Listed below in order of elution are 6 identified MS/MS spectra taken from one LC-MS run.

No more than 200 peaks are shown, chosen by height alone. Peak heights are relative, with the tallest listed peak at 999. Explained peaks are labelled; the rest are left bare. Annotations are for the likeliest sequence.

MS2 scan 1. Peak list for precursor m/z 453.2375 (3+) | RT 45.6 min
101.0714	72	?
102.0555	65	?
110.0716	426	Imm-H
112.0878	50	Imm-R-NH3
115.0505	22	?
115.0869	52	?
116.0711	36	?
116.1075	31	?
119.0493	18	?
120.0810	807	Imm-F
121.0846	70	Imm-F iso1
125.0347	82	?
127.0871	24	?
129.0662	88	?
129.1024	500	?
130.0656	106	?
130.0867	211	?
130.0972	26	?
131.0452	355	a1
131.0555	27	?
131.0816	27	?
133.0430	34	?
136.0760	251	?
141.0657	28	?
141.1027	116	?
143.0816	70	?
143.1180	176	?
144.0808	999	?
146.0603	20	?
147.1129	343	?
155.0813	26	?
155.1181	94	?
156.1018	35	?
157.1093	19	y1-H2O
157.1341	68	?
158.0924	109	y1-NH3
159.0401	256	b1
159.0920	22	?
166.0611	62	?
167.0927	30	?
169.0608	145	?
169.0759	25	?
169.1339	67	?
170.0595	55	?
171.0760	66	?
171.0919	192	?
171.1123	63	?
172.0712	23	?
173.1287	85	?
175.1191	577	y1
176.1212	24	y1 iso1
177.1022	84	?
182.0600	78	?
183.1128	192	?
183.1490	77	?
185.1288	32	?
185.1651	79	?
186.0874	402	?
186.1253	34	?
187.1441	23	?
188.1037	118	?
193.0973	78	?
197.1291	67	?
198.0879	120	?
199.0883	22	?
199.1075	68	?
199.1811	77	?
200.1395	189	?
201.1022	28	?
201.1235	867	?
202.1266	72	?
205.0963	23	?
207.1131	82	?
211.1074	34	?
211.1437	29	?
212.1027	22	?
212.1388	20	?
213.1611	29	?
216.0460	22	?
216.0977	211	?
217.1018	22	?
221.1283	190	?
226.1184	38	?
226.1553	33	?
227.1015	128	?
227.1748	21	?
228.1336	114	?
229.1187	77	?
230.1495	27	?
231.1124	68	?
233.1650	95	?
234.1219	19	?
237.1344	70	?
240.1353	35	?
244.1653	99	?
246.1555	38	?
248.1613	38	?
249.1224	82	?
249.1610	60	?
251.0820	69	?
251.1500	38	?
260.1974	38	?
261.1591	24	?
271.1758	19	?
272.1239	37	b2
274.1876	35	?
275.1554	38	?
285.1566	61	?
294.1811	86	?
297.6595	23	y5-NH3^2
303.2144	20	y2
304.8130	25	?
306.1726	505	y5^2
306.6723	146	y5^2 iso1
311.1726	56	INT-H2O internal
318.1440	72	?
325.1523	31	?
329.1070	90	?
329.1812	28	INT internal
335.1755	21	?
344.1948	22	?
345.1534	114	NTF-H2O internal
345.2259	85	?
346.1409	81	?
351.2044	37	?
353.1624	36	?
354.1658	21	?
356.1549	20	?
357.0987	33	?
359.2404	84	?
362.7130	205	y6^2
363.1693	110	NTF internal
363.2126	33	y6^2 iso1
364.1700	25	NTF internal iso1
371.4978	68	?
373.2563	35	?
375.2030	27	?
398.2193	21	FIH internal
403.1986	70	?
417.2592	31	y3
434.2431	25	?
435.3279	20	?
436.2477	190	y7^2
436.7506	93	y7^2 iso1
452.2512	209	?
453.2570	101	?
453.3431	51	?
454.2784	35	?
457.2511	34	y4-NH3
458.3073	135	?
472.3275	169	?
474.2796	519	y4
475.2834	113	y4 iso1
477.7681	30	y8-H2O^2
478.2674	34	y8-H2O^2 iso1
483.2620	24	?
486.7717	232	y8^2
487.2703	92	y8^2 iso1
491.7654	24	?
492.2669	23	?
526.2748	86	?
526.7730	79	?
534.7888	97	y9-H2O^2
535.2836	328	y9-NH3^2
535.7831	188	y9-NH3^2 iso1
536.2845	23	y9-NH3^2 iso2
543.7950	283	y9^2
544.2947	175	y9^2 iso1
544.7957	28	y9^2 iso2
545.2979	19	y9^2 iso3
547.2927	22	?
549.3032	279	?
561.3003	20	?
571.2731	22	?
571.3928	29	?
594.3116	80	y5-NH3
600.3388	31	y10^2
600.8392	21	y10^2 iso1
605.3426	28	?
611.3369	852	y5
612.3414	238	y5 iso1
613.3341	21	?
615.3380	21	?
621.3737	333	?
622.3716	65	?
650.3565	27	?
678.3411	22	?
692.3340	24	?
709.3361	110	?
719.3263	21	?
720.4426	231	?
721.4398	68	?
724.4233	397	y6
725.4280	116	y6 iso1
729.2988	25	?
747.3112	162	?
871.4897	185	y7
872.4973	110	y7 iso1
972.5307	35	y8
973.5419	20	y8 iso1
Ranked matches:
* [Carbamyl]-DINTFIHGNKR - 99%
Modified residues: carbamylation on the N-terminus | Bonds covered: 10 of 10 | Residues the ladder does not order: none

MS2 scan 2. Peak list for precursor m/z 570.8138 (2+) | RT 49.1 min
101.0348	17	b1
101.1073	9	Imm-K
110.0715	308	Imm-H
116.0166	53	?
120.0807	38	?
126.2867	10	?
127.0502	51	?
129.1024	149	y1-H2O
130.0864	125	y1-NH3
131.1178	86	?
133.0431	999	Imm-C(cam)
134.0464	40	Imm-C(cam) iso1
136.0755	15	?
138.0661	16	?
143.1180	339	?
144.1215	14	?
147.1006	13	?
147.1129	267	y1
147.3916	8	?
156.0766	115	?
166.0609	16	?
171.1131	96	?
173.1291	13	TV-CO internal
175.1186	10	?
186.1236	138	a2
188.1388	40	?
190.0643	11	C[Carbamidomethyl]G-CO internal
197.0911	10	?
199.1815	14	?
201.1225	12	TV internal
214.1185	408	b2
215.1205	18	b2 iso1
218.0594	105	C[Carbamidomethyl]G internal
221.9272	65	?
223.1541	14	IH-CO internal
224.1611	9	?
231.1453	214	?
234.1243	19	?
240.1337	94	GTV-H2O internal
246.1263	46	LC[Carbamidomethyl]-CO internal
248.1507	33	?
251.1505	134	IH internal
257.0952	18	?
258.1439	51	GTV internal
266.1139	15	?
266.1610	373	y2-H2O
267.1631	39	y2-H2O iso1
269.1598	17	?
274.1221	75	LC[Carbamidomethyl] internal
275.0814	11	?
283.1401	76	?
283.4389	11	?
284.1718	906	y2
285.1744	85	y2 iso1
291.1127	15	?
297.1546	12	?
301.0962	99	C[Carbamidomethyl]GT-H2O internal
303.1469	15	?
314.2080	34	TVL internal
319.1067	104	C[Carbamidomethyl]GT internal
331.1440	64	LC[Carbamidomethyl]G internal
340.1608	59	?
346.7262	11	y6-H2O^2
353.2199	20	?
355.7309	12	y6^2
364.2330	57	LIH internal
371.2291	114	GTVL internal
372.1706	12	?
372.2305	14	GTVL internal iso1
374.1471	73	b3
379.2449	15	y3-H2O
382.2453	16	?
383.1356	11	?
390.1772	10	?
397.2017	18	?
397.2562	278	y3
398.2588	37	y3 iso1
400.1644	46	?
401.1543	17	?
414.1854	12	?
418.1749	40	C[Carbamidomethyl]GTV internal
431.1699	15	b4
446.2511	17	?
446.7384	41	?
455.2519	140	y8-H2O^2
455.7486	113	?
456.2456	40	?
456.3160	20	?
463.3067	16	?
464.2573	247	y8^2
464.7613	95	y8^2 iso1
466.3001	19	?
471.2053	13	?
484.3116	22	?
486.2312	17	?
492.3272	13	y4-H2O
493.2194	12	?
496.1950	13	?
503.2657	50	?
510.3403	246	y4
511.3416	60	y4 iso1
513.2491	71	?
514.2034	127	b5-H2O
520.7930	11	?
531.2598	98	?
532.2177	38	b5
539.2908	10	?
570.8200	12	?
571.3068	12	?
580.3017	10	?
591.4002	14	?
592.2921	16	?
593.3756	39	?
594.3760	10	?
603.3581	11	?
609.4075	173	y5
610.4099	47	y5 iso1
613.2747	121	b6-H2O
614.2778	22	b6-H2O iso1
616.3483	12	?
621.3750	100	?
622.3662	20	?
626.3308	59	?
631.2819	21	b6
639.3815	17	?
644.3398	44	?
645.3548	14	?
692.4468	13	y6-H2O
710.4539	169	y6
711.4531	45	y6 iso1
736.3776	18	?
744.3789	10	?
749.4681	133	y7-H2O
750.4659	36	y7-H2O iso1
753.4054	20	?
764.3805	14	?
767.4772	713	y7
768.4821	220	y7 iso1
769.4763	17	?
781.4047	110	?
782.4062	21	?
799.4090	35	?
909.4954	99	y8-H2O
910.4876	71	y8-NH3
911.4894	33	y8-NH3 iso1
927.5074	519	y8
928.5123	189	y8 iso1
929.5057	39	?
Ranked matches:
* [Carbamyl]-GLC[Carbamidomethyl]GTVLIHK - 99%
Modified residues: carbamylation on the N-terminus and carbamidomethylation on C3 | Bonds covered: 9 of 9 | Residues the ladder does not order: none

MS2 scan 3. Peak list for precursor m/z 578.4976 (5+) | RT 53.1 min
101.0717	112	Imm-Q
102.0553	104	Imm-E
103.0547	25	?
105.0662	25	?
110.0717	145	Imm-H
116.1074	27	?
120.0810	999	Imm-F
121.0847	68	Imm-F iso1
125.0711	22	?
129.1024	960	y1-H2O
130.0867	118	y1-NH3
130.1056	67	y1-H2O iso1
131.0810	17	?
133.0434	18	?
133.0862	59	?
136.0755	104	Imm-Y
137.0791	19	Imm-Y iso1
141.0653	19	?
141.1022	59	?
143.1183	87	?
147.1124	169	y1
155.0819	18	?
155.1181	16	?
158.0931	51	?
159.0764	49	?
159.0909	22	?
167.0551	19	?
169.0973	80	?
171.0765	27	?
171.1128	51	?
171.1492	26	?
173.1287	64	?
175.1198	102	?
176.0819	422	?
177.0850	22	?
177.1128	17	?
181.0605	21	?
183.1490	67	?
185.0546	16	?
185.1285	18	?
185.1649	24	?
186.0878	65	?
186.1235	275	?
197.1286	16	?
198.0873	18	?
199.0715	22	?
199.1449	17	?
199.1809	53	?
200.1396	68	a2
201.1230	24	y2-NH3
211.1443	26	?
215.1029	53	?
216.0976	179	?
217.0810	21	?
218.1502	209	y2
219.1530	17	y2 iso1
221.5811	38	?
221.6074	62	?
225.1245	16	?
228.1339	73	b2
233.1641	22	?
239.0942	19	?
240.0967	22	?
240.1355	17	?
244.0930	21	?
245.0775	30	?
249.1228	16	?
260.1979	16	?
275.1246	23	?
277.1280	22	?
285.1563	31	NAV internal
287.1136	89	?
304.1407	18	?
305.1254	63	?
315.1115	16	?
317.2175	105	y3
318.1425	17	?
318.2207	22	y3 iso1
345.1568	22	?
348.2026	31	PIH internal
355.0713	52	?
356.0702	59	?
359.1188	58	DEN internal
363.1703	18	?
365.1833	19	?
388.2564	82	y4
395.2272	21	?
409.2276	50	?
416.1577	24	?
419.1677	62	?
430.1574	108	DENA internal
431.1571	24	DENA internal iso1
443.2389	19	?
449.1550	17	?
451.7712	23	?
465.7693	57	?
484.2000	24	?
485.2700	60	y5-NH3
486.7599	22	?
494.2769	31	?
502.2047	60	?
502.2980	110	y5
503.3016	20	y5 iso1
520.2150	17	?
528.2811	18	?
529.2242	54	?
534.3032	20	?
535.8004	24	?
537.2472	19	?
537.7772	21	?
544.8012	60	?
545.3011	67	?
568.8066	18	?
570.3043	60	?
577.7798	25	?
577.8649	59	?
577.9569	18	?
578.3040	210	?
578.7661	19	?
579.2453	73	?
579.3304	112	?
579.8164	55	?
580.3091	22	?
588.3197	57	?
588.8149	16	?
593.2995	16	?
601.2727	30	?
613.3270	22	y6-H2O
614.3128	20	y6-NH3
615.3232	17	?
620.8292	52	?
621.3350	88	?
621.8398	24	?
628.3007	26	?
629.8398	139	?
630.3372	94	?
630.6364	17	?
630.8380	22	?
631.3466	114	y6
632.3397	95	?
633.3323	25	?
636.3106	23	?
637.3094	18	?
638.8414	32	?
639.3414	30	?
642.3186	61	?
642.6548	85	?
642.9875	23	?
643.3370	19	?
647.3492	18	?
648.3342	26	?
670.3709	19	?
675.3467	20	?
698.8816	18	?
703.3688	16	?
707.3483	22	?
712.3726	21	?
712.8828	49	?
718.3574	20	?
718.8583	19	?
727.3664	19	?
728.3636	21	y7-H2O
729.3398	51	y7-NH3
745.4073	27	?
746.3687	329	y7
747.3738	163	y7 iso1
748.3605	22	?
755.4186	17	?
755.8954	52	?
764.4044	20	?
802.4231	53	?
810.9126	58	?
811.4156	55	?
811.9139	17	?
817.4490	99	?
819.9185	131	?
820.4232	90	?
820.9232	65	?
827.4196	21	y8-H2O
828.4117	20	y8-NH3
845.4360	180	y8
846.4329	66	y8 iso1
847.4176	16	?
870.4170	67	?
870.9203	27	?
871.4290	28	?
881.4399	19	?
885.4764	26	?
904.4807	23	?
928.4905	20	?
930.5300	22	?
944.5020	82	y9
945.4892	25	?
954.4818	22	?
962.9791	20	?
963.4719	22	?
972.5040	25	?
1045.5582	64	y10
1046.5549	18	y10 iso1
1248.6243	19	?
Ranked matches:
* [Acetyl]-GKPIHHFLGTSTFSQYTVVDENAVAK - 90%
Modified residues: acetylation on the N-terminus | Bonds covered: 11 of 25 | Residues the ladder does not order: G1-K2, P3-Y16

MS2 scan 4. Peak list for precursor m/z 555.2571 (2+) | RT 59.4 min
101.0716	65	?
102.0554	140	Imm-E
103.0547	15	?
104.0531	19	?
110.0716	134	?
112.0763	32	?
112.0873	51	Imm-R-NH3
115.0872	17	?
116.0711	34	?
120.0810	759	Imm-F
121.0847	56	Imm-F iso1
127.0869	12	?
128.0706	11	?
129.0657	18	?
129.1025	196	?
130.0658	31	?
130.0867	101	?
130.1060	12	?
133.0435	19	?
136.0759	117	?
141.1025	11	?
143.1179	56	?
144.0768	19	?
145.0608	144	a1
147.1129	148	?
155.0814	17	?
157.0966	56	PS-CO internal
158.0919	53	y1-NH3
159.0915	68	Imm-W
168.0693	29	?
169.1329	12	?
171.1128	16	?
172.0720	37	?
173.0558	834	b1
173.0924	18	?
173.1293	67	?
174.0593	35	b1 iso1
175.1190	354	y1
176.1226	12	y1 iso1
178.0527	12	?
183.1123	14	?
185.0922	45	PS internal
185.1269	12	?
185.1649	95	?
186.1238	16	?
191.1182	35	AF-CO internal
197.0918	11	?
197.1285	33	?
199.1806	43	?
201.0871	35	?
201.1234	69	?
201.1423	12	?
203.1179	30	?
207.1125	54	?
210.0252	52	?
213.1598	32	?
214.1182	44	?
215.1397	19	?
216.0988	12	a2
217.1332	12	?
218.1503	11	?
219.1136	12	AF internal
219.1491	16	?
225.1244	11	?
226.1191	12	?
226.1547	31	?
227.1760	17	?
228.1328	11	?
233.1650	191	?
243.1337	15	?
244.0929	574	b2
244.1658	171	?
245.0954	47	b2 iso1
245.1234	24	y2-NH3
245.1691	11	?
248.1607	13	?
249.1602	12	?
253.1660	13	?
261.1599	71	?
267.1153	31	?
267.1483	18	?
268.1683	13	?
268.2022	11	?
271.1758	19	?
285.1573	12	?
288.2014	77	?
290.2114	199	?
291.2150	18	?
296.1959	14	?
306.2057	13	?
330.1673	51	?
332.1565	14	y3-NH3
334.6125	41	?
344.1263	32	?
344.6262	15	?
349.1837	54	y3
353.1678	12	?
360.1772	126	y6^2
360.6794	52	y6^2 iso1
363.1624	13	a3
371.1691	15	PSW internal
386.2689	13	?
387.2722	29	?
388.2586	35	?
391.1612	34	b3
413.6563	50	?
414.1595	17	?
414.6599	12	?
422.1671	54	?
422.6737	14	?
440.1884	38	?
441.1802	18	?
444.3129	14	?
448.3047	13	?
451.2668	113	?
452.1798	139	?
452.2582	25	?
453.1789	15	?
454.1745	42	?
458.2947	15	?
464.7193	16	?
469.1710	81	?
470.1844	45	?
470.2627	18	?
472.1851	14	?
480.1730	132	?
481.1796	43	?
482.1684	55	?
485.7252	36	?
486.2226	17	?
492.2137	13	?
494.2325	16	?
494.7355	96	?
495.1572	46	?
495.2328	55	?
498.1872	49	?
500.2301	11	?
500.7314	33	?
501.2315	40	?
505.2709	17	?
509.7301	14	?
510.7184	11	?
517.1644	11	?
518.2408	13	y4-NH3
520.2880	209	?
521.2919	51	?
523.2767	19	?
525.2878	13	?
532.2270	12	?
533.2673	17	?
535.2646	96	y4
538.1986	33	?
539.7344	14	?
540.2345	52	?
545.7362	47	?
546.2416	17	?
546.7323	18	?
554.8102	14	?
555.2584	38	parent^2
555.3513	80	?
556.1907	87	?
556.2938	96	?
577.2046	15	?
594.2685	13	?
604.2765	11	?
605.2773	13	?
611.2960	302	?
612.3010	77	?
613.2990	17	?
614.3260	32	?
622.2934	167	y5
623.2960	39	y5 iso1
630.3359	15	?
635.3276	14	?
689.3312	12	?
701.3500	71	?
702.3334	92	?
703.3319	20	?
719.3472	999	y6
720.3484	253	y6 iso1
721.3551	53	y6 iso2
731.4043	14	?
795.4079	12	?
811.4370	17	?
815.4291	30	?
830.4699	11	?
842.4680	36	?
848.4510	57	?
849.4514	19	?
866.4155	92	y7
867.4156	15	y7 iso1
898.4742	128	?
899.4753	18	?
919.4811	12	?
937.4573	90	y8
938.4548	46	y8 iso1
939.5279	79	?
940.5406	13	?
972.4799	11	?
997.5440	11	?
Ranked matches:
* [Carbamyl]-EAFPSWSSR - 99%
Modified residues: carbamylation on the N-terminus | Bonds covered: 7 of 8 | Residues the ladder does not order: none

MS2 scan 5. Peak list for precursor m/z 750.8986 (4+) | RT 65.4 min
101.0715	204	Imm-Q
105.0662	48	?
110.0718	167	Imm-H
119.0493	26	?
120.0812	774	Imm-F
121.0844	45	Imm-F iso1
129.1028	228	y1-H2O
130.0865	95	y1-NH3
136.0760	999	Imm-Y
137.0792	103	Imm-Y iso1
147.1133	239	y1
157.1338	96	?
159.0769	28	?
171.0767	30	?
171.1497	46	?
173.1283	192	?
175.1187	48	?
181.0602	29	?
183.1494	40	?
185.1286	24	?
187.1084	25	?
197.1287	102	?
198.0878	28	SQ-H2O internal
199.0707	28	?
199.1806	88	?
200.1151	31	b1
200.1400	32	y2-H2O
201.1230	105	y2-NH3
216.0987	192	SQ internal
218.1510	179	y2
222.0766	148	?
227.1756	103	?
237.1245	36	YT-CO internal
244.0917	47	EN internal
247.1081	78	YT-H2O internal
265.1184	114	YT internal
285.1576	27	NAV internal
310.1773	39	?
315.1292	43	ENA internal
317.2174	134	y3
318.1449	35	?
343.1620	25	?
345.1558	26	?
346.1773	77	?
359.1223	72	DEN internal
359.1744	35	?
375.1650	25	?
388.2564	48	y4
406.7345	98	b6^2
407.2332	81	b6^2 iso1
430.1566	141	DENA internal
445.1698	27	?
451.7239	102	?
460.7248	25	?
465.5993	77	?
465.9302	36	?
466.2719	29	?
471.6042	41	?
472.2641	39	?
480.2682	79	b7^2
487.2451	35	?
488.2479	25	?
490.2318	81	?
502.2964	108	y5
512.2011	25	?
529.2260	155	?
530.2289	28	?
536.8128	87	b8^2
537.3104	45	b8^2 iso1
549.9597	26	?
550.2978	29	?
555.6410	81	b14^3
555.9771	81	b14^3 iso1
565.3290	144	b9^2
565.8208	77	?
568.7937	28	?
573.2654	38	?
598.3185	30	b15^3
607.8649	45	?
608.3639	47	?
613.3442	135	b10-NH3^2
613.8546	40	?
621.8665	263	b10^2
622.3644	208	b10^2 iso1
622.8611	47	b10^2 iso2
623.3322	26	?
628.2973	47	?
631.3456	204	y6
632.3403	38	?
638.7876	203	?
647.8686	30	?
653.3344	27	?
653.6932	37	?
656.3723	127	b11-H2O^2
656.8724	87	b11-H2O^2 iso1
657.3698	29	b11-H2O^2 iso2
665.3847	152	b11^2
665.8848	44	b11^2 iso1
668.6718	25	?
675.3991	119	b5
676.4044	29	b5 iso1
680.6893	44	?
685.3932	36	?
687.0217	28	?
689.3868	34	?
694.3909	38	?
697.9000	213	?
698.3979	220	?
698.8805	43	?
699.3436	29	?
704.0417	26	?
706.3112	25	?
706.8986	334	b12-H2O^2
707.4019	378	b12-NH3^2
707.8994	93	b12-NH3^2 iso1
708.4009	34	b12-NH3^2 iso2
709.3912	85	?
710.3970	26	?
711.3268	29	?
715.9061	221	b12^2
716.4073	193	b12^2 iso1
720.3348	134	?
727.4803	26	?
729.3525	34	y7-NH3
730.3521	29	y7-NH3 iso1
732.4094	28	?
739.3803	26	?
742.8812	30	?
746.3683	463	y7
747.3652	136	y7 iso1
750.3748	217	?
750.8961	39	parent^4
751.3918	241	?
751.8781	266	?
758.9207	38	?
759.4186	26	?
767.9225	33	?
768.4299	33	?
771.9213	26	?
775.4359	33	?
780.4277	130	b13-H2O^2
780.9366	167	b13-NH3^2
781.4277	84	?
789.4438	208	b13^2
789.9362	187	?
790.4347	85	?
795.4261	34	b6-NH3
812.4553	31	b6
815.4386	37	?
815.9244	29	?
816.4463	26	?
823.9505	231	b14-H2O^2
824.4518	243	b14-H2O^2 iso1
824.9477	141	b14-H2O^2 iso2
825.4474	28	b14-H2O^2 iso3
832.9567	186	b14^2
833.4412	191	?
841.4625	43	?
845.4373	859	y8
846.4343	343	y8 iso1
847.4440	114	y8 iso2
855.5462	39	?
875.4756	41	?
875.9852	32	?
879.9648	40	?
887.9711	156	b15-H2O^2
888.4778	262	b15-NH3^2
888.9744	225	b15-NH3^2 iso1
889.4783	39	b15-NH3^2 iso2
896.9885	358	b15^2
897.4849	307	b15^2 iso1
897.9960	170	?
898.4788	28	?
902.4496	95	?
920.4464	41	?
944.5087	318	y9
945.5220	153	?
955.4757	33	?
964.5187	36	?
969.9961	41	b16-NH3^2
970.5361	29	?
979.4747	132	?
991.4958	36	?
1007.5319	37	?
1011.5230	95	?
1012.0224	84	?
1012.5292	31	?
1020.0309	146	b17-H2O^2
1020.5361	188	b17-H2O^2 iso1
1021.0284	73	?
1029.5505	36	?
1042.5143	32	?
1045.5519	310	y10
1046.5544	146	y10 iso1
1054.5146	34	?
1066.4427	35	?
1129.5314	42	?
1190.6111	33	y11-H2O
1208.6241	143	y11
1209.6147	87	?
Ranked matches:
* [Carbamyl]-RKPIHHFLGISTFSQYTVVDENAVAK - 95%
Modified residues: carbamylation on the N-terminus | Bonds covered: 22 of 25 | Residues the ladder does not order: K2-H5

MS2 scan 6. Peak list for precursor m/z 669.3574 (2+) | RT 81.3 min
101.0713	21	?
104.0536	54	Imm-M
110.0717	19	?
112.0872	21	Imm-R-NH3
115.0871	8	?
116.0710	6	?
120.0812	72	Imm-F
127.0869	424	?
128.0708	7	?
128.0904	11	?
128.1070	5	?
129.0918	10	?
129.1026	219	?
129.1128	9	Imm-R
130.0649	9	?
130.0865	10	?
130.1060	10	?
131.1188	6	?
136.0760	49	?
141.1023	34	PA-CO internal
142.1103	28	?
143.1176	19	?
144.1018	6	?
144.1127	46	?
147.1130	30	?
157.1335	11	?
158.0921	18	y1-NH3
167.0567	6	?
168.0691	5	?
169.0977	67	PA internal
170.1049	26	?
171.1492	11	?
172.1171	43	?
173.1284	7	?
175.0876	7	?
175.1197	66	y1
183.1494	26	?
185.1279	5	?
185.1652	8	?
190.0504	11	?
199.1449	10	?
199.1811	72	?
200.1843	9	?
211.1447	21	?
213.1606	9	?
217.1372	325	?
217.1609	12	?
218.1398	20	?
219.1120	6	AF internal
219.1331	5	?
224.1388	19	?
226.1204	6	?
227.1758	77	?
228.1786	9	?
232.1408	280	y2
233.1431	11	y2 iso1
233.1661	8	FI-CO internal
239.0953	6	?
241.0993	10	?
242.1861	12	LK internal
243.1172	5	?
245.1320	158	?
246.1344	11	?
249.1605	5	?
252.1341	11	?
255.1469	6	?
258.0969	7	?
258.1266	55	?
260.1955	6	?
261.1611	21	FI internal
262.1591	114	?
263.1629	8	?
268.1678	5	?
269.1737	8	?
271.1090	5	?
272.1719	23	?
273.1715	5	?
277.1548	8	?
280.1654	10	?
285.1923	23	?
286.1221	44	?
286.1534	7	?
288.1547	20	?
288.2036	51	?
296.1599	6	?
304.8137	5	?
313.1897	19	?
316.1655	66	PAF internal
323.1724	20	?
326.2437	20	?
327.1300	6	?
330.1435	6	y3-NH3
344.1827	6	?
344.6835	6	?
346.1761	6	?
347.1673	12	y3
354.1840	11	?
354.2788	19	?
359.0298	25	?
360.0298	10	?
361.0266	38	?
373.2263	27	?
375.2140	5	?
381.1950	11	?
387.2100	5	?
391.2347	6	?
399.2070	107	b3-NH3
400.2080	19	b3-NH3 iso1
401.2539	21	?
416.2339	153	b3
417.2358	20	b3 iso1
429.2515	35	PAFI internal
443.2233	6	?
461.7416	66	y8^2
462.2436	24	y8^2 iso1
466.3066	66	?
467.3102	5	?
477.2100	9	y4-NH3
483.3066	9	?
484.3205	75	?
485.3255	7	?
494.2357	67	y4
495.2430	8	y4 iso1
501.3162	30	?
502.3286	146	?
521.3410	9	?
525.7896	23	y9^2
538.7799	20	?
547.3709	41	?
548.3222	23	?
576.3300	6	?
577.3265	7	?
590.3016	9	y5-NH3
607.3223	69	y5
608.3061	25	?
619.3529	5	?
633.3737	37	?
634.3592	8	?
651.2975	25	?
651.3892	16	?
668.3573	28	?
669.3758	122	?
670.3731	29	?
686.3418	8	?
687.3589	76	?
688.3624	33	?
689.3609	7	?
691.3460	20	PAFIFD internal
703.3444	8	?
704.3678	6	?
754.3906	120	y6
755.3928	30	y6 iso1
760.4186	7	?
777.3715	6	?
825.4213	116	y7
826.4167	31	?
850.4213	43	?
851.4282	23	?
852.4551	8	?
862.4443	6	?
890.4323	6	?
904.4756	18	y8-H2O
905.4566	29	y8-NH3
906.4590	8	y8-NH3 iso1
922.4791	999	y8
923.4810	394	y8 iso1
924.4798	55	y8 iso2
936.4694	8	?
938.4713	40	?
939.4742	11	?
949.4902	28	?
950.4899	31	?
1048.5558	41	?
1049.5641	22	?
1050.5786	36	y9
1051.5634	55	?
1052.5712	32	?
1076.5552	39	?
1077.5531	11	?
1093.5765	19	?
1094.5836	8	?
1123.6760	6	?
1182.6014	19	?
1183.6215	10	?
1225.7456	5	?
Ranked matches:
* [Carbamyl]-MLKPAFIFDGR - 90%
* MLK[Carbamyl]PAFIFDGR - 5%
Too few site-determining ions to place the modification firmly.
Modified residues: carbamylation on the N-terminus | Bonds covered: 9 of 10 | Residues the ladder does not order: M1-L2

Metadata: Source organism: Homo sapiens. Recorded for this sample: material: liver tissue; method: LC-MS/MS, Q Exactive HF. Protease: trypsin. Peptide fragmentation: HCD.